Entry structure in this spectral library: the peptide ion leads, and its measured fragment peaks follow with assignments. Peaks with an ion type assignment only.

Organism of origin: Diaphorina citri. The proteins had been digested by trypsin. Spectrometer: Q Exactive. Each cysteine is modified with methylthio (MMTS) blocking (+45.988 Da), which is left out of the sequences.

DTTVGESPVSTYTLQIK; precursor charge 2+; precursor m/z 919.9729
129.102	16	y1-18
136.076	18	imm(Y)
147.113	13	y1
169.134	10	internal PV-28
173.128	12	internal TV-28
197.129	14	internal PV
199.071	20	b2-18
201.124	15	internal TV
217.082	12	b2
242.150	17	internal LQ
260.197	11	y2
284.161	23	internal SPV
300.119	100	b3-18
318.130	23	b3
388.257	12	y3
399.188	36	b4-18
474.220	13	b5
501.342	14	y4
575.321	11	y10^2
585.250	15	b6-18
602.386	18	y5
866.496	11	y7
953.537	34	y8
1052.594	10	y9
1149.655	76	y10
1236.688	37	y11
1365.729	11	y12
1422.757	64	y13
ID confidence: 99%

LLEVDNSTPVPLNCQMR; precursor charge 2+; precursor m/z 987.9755
175.119	21	y1
199.180	52	a2
227.175	66	b2
306.157	7	y2
325.185	7	internal PLN
326.135	14	internal EVD-18
342.203	10	internal LEV
344.147	6	internal EVD
356.217	63	b3
434.215	8	y3
455.286	12	b4
570.315	10	b5
583.212	12	y4
697.255	13	y5
907.390	95	y7
908.394	100	y7 isotope
1103.517	90	y9
1204.569	17	y10
1291.586	10	y11
1405.654	8	y12
ID confidence: 99%

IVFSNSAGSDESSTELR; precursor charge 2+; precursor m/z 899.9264
175.119	13	y1
184.071	3	internal SN-18
185.165	48	a2
202.082	5	internal SN
213.159	47	b2
235.107	10	internal FS
288.203	15	y2
331.139	6	internal FSN-18
349.150	6	internal FSN
360.229	10	b3
518.294	6	y4
605.327	13	y5
692.361	20	y6
785.349	7	y15-17^2
821.398	21	y7
936.431	21	y8
1023.454	26	y9
1062.477	7	y10-18
1080.480	100	y10
1151.515	48	y11
1220.533	6	y12-18
1238.550	50	y12
1352.599	23	y13
1439.618	38	y14
1586.701	25	y15
ID confidence: 99%

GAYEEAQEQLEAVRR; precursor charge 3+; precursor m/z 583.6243
129.066	5	b2
136.075	100	imm(Y)
175.119	12	y1
265.118	18	internal YE-28
292.130	5	b3
293.113	13	internal YE
436.259	6	y7^2
484.298	5	y4-17
500.780	8	y8^2
501.327	4	y4
556.294	7	y9-17^2
564.810	7	y9^2
600.330	26	y10^2
613.339	6	y5-17
664.849	57	y11^2
720.362	7	y12-18^2
720.862	13	y12-17^2
729.373	43	y12^2
810.904	16	y13^2
ID confidence: 99%

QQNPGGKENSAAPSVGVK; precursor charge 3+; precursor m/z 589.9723
129.102	73	y1-18
130.086	23	y1-17
147.113	31	y1
167.081	8	internal PS-18
169.097	11	internal AP
185.092	11	internal PS
186.124	8	internal GK
212.104	22	internal NP
239.114	24	b2-18
240.098	51	b2-17
240.135	10	internal AAP
243.144	9	internal GGK
246.182	10	y2
257.123	12	b2
293.682	26	y6^2
303.203	27	y3
341.183	13	internal PSVG
353.157	24	b3-18
354.143	24	b3-17
371.169	10	b3
402.268	10	y4
583.971	12	precursor-18^3
586.359	100	y6
657.396	40	y7
699.375	51	y15^2
728.432	27	y8
756.396	13	y16^2
815.462	27	y9
929.513	23	y10
1058.556	17	y11
ID confidence: 99%